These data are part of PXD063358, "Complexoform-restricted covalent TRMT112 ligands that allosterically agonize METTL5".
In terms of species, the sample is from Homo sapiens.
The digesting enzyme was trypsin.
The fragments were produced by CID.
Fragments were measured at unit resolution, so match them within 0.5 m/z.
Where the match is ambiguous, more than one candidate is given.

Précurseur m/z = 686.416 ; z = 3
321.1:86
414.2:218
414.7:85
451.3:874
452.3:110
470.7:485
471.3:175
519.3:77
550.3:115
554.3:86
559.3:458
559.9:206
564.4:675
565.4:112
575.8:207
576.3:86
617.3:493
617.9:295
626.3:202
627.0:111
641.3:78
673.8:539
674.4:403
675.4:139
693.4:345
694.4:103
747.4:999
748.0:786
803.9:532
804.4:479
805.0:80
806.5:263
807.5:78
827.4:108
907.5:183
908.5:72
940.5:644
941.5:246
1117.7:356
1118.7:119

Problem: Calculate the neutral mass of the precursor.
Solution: With 1.00728 as the proton mass, (m/z − 1.00728) × 3 = 2056.226 Da.

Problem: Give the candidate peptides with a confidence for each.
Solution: [TMTpro]-QHAWLPLTIEIK[TMTpro] (confident, 99%)

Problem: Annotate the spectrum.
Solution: 321.1 [b3++] | 414.2 [b4++] | 451.3 [y1] | 452.3 [y1 isotope] | 470.7 [b5++] | 519.3 [b6++] | 550.3 [y7-H2O++] | 559.3 [y7++] | 564.4 [y2] | 565.4 [y2 isotope] | 575.8 [b7++] | 617.3 [b8-H2O++] | 626.3 [b8++] | 641.3 [b3] | 673.8 [b9-H2O++] | 693.4 [y3] | 694.4 [y3 isotope] | 747.4 [b10++] | 803.9 [b11++] | 806.5 [y4] | 807.5 [y4 isotope] | 827.4 [b4] | 907.5 [y5] | 908.5 [y5 isotope] | 940.5 [b5] | 941.5 [b5 isotope] | 1117.7 [y7] | 1118.7 [y7 isotope]

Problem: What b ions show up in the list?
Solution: b3, b4, b5, b6, b7, b8, b10 and b11.

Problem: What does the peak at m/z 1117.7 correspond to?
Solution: The peak at m/z 1117.7 is assigned to y7, which represents the last 7 residues (PLTIEIK), charge 1+.

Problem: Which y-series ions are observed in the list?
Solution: y1, y2, y3, y4, y5 and y7.